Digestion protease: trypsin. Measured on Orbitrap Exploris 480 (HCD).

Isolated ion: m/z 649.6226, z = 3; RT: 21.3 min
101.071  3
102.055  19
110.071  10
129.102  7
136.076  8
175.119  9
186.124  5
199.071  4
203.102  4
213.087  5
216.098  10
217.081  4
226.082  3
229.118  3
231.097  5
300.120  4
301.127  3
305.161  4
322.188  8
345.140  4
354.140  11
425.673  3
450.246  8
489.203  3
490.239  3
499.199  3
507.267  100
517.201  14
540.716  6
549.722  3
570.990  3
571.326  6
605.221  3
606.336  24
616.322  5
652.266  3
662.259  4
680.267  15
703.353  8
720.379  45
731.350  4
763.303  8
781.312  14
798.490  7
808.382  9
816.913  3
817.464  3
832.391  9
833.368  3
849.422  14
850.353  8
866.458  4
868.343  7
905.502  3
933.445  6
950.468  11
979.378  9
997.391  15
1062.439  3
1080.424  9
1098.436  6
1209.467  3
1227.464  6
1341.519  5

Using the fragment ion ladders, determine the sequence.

Precursor (3+) at m/z 649.6226: neutral mass 1945.846 Da.

y ions in order from the C-terminus, measured from water plus a proton (19.018):
y1 175.119: +156.101 = R
y2 322.188: +147.069 = F
y3 450.246: +128.058 = Q
y4 507.267: +57.021 = G
y5 606.336: +99.069 = V
y6 720.379: +114.043 = N
y7 849.422: +129.043 = E
y8 950.468: +101.046 = T
MH+ minus the last y ion: 996.39 = residues not identified by this step

b series (read from the N-terminus; start 1.007, a proton):
b2 217.081: +216.074 = a gap consistent with C + L/I, or D + T, or E + S
b3 354.140: +137.059 = H
b4 517.201: +163.061 = Y
b5 680.267: +163.066 = Y
b6 781.312: +101.045 = T
b7 868.343: +87.031 = S
b8 997.391: +129.048 = E
b9 1098.436: +101.045 = T
b11 1341.519: +243.083 = a gap consistent with D + Q, or E + N, or G + W

That gives [216.074 Da]HYYTSETENVGQFR; these steps do not settle the rest.

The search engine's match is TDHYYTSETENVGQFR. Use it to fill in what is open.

216.074 = TD (calculated 216.075)
Peptide mass: 1945.844 Da (calculated).

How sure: 99%
Annotated peaks: 175.119 -> y1, 322.188 -> y2, 450.246 -> y3, 507.267 -> y4, 606.336 -> y5, 720.379 -> y6, 849.422 -> y7, 950.468 -> y8, 217.081 -> b2, 354.140 -> b3, 517.201 -> b4, 680.267 -> b5, 781.312 -> b6, 868.343 -> b7, 997.391 -> b8, 499.199 -> b8(2+), 1098.436 -> b9, 549.722 -> b9(2+), 1341.519 -> b11, 305.161 -> y2-NH3, 490.239 -> y4-NH3, 703.353 -> y6-NH3, 832.391 -> y7-NH3, 933.445 -> y8-NH3, 199.071 -> b2-H2O, 662.259 -> b5-H2O, 763.303 -> b6-H2O, 425.673 -> b7-H2O(2+), 979.378 -> b8-H2O, 1080.424 -> b9-H2O, 540.716 -> b9-H2O(2+), 1209.467 -> b10-H2O, 203.102 -> int. ET-CO, 213.087 -> int. ET-H2O, 231.097 -> int. ET, 301.127 -> int. HY, 345.140 -> int. TEN, 101.071 -> Q immonium, 102.055 -> E immonium, 110.071 -> H immonium, 136.076 -> Y immonium